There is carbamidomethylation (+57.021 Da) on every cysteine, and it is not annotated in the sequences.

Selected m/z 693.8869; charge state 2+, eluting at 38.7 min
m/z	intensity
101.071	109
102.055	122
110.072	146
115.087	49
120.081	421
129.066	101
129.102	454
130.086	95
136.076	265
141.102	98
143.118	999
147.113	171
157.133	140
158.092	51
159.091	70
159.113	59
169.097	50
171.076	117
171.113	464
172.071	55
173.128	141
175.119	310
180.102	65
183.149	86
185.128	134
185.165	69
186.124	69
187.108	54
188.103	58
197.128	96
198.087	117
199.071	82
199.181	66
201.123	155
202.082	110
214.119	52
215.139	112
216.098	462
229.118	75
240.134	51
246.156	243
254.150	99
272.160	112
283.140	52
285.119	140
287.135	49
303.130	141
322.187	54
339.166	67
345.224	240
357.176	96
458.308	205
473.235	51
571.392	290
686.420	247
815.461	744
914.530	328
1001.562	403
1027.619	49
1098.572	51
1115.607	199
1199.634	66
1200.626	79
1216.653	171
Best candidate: GITNSVEDIIVAR
Assignment confidence: very strong
PTMs: none
Elemental formula: C59H103N17O21
Backbone bonds with an ion: 11 of 12
Source protein: Dihydroorotase (pyrC, C7G707)
Residues: 204-216
Observed mass: 1385.759 Da
Fragment ions:
101.071	109	n/a
102.055	122	Imm-E
110.072	146	n/a
115.087	49	n/a
120.081	421	n/a
129.066	101	n/a
129.102	454	n/a
130.086	95	n/a
136.076	265	n/a
141.102	98	n/a
143.118	999	a2
147.113	171	n/a
157.133	140	n/a
158.092	51	y1-NH3
159.091	70	n/a
159.113	59	SV-CO internal
169.097	50	SV-H2O internal
171.076	117	n/a
171.113	464	b2
172.071	55	n/a
173.128	141	n/a
175.119	310	y1
180.102	65	n/a
183.149	86	n/a
185.128	134	n/a
185.165	69	n/a
186.124	69	n/a
187.108	54	SV internal
188.103	58	TN-CO internal
197.128	96	IT-H2O internal
198.087	117	TN-H2O internal
199.071	82	n/a
199.181	66	n/a
201.123	155	VE-CO internal
202.082	110	NS internal
214.119	52	n/a
215.139	112	IT internal
216.098	462	TN internal
229.118	75	VE internal
240.134	51	n/a
246.156	243	y2
254.150	99	b3-H2O
272.160	112	b3
283.140	52	n/a
285.119	140	TNS-H2O internal
287.135	49	n/a
303.130	141	TNS internal
322.187	54	n/a
339.166	67	n/a
345.224	240	y3
357.176	96	n/a
458.308	205	y4
473.235	51	b5
571.392	290	y5
686.420	247	y6
815.461	744	y7
914.530	328	y8
1001.562	403	y9
1027.619	49	n/a
1098.572	51	y10-NH3
1115.607	199	y10
1199.634	66	y11-NH3
1200.626	79	n/a
1216.653	171	y11

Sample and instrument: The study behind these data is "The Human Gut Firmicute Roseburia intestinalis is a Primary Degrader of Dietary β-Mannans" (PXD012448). The origin of the sample is Roseburia intestinalis L1-82. The peptides come from proteins digested with trypsin. The instrument in this experiment was Q Exactive; ions were fragmented by HCD.